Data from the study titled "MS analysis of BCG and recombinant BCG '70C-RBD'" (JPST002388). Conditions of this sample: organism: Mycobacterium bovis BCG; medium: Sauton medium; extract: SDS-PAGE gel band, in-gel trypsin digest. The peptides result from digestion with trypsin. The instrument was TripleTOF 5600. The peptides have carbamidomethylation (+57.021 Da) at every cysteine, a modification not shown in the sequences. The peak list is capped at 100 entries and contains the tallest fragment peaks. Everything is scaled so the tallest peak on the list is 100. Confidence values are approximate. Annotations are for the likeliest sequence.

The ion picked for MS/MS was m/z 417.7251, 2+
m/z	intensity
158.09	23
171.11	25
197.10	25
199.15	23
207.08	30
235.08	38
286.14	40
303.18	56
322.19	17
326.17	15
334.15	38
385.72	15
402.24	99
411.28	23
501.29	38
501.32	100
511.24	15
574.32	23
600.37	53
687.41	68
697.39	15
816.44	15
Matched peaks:
303.18	y3 +AGR
402.24	y4 +V
501.32	y5 +V
687.41	y7 +SV
235.08	b2 +M(+15.99)S
334.15	b3 +V
207.08	a2
Putative peptide: M(+15.99)SVVVAGR (0.80); M(+15.99)SVVGTPK (0.10)
The evidence is split between these peptides.
Precursor neutral mass: 833.436 Da